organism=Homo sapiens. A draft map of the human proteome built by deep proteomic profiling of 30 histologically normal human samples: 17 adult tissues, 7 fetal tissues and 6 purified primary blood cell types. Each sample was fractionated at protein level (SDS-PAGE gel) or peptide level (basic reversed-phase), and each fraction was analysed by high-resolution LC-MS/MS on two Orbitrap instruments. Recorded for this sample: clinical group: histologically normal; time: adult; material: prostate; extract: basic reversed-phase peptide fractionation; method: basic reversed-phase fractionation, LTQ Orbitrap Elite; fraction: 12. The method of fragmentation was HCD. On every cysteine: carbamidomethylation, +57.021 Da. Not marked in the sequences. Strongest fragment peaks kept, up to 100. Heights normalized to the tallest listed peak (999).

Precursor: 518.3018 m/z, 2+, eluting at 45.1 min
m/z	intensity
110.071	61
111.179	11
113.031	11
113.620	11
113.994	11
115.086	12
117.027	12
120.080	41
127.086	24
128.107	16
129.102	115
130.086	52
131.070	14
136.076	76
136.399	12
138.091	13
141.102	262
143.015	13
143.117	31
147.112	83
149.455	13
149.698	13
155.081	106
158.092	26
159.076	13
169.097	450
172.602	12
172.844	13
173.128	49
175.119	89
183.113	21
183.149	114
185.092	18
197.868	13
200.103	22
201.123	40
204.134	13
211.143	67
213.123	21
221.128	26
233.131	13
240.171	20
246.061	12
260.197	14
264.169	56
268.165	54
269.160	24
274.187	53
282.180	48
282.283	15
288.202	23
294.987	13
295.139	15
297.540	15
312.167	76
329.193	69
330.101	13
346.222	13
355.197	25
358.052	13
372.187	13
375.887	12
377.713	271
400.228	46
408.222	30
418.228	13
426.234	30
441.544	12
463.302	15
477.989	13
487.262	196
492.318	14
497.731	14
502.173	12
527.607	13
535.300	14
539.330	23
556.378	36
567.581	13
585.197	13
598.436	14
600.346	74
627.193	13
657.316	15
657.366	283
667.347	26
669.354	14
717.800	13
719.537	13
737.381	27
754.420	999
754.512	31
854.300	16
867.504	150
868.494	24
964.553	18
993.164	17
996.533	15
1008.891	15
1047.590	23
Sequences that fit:
- APLPGLSAPGR (99%)
PTMs: none
Formula: C46H78N14O13
Intensity explained: 70%
Protein: Heat shock protein beta-6 (HSPB6, O14558)
Protein's organism: Homo sapiens
Observed mass: 1034.589 Da
Fragment matches:
- 175.119: y1
- 329.193: y3
- 400.228: y4
- 487.262: y5
- 600.346: y6
- 657.366: y7
- 754.420: y8
- 377.713: y8^2
- 867.504: y9
- 964.553: y10
- 169.097: b2
- 282.180: b3
- 158.092: y1-NH3
- 312.167: y3-NH3
- 264.169: b3-H2O
- 141.102: a2
- 127.086: PG-CO internal
- 155.081: PG internal
- 159.076: SA internal
- 173.128: LS-CO internal
- 183.113: LS-H2O internal
- 183.149: PL-CO internal
- 201.123: LS internal
- 211.143: PL internal
- 268.165: LPG internal
- 355.197: PGLS internal
- 426.234: PGLSA internal